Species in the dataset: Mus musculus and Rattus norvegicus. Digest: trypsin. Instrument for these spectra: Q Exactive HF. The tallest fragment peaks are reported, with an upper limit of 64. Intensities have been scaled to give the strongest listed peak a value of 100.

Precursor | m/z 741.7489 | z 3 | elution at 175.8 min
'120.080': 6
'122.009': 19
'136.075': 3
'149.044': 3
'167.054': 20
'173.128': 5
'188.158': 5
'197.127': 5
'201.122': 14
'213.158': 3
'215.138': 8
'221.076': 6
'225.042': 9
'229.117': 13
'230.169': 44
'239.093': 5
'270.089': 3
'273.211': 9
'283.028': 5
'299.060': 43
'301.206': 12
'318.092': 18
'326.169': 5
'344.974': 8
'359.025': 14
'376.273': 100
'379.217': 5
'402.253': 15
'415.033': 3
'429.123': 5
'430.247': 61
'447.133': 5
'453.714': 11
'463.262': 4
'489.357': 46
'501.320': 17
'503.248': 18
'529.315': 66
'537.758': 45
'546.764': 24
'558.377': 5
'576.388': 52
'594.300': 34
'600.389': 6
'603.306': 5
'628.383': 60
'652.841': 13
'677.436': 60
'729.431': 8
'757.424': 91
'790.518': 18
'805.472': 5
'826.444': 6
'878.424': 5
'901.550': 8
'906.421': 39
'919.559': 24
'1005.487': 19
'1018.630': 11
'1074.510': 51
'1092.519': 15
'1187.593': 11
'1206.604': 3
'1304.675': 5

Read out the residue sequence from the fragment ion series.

Precursor at m/z 741.7489 and 3+, hence neutral mass 2222.225 Da.

For the y series, read from the C-terminus and start from water plus a proton (19.018):
y1 376.273: +357.255 = K(+229.16)
y2 489.357: +113.084 = L/I
y3 576.388: +87.031 = S
y4 677.436: +101.048 = T
y5 790.518: +113.082 = L/I
y6 919.559: +129.041 = E
y7 1018.630: +99.071 = V
From the last y ion up to MH+: 1204.60 = an unassigned stretch

b series (read from the N-terminus; start 1.007, a proton):
b1 301.206: +300.199 = A with the terminal +229.16
b2 430.247: +129.041 = E
b3 529.315: +99.068 = V
b4 628.383: +99.068 = V
b5 757.424: +129.041 = E
b6 906.421: +148.997 = C(+45.99)
b7 1005.487: +99.066 = V
b8 1092.519: +87.032 = S
b10 1304.675: +212.156 = tentatively L/I + V, order unknown

Across the two ladders, b 1092.519 to the complement of y 1018.630: 113.09 = L/I

Match: (tmt)-AEVVEC(mmts)VSLVELTSLK(tmt), calculated mass 2222.231 Da. Note that the steps do not separate L from I.

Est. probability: 0.99
Fragment annotation: [(173.13, "internal SL-CO"), (197.13, "internal LT-H2O"), (201.12, "internal SL"), (213.16, "internal LV"), (215.14, "internal LT"), (229.12, "internal EV"), (230.17, "intact tag"), (273.21, "a(1)"), (301.21, "b(1)"), (376.27, "y(1)"), (402.25, "a(2)"), (430.25, "b(2)"), (489.36, "y(2)"), (501.32, "a(3)"), (529.32, "b(3)"), (558.38, "y(3)-H2O"), (576.39, "y(3)"), (600.39, "a(4)"), (628.38, "b(4)"), (677.44, "y(4)"), (729.43, "a(5)"), (757.42, "b(5)"), (790.52, "y(5)"), (878.42, "a(6)"), (901.55, "y(6)-H2O"), (906.42, "b(6)"), (919.56, "y(6)"), (1005.49, "b(7)"), (1018.63, "y(7)"), (1074.51, "b(8)-H2O"), (1092.52, "b(8)"), (1187.59, "b(9)-H2O"), (1304.68, "b(10)")]